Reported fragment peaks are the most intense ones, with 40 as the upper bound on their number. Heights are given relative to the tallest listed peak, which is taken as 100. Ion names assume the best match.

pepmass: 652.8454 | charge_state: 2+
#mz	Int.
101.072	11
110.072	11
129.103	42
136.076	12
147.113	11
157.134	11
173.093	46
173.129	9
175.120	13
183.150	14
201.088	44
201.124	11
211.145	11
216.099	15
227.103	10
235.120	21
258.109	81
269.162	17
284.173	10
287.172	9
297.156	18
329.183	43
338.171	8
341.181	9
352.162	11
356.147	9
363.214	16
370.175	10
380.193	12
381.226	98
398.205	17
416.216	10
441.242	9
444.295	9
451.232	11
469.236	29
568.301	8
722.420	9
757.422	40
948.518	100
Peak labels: 147.113 -> y1+ +K, 284.173 -> y2+ +H, 381.226 -> y3+ +P, 722.420 -> y6+ +ELV, 948.518 -> y8+ +PE, 201.088 -> b2+ +AE, 258.109 -> b3+ +G, 129.103 -> y1-H2O+, 363.214 -> y3-H2O+, 173.093 -> a2+, 227.103 -> int(PE), 235.120 -> int(PH), 356.147 -> int(PEE), 568.301 -> int(PEELV), 110.072 -> imm H
What it could be: {"AEGVPEELVPHK": "99%"}
Modifications: none | Calculated mass: 1303.6772 Da | Error: -0.7 ppm | Intensity explained: 58% | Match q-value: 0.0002 | Organism: Streptomyces rimosus

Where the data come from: Material from Streptomyces rimosus subsp. rimosus was analysed. Experimental condition: material: cells. Cleaved with trypsin. Instrument for these spectra: Q Exactive HF. Where isotope peaks gave a fragment's charge, it was converted to its singly charged m/z.